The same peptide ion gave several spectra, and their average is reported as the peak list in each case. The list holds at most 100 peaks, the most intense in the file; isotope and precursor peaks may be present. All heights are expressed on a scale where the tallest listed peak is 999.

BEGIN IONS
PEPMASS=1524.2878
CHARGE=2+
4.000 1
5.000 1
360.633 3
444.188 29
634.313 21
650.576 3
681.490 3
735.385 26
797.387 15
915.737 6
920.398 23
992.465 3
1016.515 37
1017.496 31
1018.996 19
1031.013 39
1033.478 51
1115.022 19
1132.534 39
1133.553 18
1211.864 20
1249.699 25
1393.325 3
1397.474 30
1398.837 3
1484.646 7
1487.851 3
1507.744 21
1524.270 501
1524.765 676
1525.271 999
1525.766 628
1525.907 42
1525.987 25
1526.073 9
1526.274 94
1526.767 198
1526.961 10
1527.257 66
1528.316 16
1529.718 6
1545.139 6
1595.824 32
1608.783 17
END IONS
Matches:
- YAAISQDNGLVPIVEPEILLDGEHGIER: 0.60
- something else: 0.40
Peak identities:
634.313 → b6+
797.387 → y7+
920.398 → b9+
1033.478 → b10+
1132.534 → b11+
1133.553 → b11+ M+1
1524.270 → parent++
1524.765 → parent++ M+1
1525.271 → parent++ M+2
1525.766 → parent++ M+3

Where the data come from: The sample was obtained from Zea mays. Acquired with CID fragmentation.